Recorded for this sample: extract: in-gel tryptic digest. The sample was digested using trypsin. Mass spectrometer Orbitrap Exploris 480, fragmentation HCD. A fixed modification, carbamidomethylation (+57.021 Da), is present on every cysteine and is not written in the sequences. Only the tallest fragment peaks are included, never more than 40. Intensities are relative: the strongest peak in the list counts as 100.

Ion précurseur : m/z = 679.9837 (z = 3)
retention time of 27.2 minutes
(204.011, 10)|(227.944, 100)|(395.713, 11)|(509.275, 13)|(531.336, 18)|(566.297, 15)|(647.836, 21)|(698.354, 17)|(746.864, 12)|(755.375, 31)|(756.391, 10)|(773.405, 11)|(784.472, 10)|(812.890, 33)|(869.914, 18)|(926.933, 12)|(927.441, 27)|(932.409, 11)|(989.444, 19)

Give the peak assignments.
531.34 y4; 395.71 y7²⁺; 509.28 y9²⁺; 566.30 y10²⁺; 647.84 y11²⁺; 698.35 y12²⁺; 755.38 y13²⁺; 812.89 y14²⁺; 869.91 y15²⁺; 926.93 y16²⁺; 932.41 b17²⁺; 746.86 y13-NH3²⁺

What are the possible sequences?
ANNNDNTYNQVSGDLRSR
Confidence: 0.99
Lower-ranked matches: none

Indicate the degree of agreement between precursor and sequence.
m/z calculated: 679.9826. Resulting error: +1.6 ppm.

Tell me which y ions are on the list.
y4, y7, y9, y10, y11, y12, y13, y14, y15 and y16.

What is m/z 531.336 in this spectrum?
At m/z 531.336 the ion is y4, which denotes the last 4 residues (LRSR), charge 1+.

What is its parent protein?
Fibrinogen alpha chain (Fga, A0AAX6Q9Q5, Heterocephalus glaber), residues 118 to 135; number of other genes with the same peptide: 1.